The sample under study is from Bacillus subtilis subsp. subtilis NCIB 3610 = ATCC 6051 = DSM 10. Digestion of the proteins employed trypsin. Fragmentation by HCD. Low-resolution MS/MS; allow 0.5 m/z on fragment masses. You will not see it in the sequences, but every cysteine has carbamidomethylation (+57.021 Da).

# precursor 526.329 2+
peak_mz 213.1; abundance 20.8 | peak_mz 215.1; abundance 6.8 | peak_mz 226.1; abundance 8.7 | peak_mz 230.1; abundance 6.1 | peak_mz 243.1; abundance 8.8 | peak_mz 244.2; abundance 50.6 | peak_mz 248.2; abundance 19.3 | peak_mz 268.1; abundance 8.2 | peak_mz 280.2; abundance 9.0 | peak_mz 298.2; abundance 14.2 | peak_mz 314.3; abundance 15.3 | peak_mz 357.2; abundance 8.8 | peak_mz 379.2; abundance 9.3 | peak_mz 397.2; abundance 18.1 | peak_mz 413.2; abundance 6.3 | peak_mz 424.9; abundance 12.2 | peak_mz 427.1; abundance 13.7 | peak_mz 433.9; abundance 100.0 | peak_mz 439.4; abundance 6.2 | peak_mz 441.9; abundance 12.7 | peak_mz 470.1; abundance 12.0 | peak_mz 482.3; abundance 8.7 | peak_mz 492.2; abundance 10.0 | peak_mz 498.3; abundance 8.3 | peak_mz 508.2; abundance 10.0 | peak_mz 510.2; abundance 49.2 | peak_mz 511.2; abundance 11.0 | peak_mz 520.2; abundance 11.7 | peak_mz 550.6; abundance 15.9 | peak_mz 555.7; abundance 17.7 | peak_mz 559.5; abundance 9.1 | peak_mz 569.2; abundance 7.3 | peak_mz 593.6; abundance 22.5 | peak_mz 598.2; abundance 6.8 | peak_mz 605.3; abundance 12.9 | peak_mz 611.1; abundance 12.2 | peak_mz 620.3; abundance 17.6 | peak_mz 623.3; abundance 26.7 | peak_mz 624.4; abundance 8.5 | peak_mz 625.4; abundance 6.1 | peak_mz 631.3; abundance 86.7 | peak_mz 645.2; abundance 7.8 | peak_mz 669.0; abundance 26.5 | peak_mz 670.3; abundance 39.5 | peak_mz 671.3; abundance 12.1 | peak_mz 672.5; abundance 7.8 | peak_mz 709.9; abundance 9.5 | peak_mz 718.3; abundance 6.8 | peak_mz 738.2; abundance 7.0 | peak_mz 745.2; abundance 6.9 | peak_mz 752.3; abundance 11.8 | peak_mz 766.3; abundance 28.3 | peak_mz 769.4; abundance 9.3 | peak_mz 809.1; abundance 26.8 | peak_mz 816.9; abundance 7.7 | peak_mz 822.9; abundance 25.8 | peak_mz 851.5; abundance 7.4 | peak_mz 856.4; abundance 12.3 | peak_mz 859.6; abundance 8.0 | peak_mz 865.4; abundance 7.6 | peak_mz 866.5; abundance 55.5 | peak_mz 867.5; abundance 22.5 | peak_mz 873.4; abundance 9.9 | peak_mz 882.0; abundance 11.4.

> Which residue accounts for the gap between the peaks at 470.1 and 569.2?
The distance between the peaks is 99.1, which fits the residue mass of valine (V), 99.1.

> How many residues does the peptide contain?
10 amino acid residues.

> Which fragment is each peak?
y2	244.2
y3	357.2
y4	470.1
y5	569.2
y6	670.3
y7	769.4
y8	866.5
y8(2+)	433.9
y2-H2O	226.1
y6 13C	671.3
y8 13C	867.5

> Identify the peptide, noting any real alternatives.
  GQPVTVLIPK [99%]

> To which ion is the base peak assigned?
The peak at m/z 433.9 is y8(2+): the last 8 residues (PVTVLIPK), charge 2+.